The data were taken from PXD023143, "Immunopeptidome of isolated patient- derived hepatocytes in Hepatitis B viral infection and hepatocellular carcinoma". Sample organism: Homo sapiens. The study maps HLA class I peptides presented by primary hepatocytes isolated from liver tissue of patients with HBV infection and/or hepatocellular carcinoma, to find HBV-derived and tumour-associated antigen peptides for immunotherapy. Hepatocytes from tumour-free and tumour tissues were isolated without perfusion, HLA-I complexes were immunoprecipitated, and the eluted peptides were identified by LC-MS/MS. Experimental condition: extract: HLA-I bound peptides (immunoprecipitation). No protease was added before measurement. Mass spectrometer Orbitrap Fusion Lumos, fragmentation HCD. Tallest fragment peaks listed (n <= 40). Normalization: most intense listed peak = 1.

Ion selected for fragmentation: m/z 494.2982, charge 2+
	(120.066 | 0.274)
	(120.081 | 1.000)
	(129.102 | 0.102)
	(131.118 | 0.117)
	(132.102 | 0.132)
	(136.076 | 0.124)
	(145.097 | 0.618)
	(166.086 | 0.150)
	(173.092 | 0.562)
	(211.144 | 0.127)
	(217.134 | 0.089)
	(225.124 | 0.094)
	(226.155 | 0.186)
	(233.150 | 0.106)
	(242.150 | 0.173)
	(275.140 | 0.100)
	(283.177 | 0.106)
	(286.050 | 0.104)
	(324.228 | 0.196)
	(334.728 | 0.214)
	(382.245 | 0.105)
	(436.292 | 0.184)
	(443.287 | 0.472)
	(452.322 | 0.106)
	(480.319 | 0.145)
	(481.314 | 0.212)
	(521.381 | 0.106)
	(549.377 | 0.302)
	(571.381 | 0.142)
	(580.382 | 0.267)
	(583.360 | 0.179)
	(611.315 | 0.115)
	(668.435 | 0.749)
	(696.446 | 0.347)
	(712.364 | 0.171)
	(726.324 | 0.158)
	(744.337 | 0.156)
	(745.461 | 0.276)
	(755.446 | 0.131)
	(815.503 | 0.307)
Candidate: TAFPKPLLT
Assignment confidence: firm, 99%
Mods: none | Molecular formula: C48H78N10O12 | Monoisotopic mass: 986.5801 Da | Matched intensity: 59% | Cleavages seen: 6 of 8 | From protein: 2-(3-amino-3-carboxypropyl)histidine synthase subunit 1 (DPH1, Q9BZG8) | Order taken from the database: T1-A2, P6-L7
Explained peaks: {"immonium F": 120.081, "y6": 668.435, "a2": 145.097, "b2": 173.092, "y4": 443.287, "y7": 815.503, "internal PKPLL": 549.377, "y1": 120.066, "internal PLL": 324.228, "internal PK": 226.155, "internal PKPL": 436.292, "y5": 571.381, "b7": 755.446, "internal PL": 211.144, "internal KPLL": 452.322, "y2": 233.150}